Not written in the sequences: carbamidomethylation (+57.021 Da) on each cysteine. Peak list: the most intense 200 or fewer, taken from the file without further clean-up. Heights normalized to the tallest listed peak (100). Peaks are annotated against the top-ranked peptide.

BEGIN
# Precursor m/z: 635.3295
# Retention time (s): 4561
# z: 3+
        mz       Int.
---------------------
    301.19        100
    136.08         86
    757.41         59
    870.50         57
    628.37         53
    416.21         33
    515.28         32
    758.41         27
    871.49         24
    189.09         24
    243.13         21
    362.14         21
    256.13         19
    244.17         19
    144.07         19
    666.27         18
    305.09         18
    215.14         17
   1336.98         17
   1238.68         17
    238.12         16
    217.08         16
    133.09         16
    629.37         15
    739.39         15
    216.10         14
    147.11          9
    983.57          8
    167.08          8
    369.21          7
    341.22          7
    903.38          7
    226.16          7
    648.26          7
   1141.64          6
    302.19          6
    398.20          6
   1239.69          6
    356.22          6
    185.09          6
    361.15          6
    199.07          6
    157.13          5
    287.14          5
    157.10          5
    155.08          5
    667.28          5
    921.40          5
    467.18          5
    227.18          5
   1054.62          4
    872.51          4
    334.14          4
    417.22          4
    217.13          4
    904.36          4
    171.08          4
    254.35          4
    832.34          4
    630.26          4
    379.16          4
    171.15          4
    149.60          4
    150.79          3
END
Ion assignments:
136.08,imm. Y
147.11,y1
155.08,GP internal
157.10,PS-CO internal
167.08,PS-H2O internal
185.09,PS internal
189.09,a2
199.07,b2-H2O
215.14,LE-CO internal
216.10,SQ internal
217.08,b2
226.16,y2-H2O
227.18,IL internal
238.12,APS-H2O internal
243.13,LE internal
244.17,y2
256.13,APS internal
287.14,SQA internal
301.19,y3
302.19,y3 isotope
356.22,ILE internal
361.15,YSQ-H2O internal
362.14,b3-H2O
369.21,PSAI internal
379.16,YSQ internal
398.20,y4-H2O
416.21,y4
417.22,y4 isotope
467.18,b4
515.28,y5
628.37,y6
629.37,y6 isotope
648.26,b6-H2O
666.27,b6
667.28,b6 isotope
739.39,y7-H2O
757.41,y7
758.41,y7 isotope
832.34,b8-H2O
870.50,y8
903.38,b9-H2O
921.40,b9
983.57,y9
1054.62,y10
1141.64,y11
Putative peptide: DTYSQAPSAILELVDGPK, probability 99%
Elemental formula: C84H134N20O30
Monoisotopic mass: 1902.9575 Da
Error: +4.8 ppm
Bonds covered: 14 of 17
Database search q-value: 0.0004
Source protein: Large ribosomal subunit protein bL17m (SMACR_02710, A0A8S9A803)
Position in protein: 106-123
Protein's organism: Sordaria macrospora
Neutral mass: 1902.967 Da
Order not shown by the fragments: D1-T2, Y3-S4, Q5-A6

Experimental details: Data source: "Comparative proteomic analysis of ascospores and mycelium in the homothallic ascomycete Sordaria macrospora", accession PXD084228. Organism: Sordaria macrospora. Mycelium (liquid SWG, 4 days) or ascospores (solid SWG, 9-12 days) ground in liquid nitrogen, lysed; 12% SDS-PAGE lanes cut into 6 slices, in-gel digestion, C18 STAGE tips; nanoLC C18 on Q Exactive HF, data-dependent top-10 HCD. Sample details: genotype: wild type; medium: SWG medium. Digestion of the proteins employed trypsin. Peptides were fragmented with HCD and the spectra were recorded on Q Exactive HF.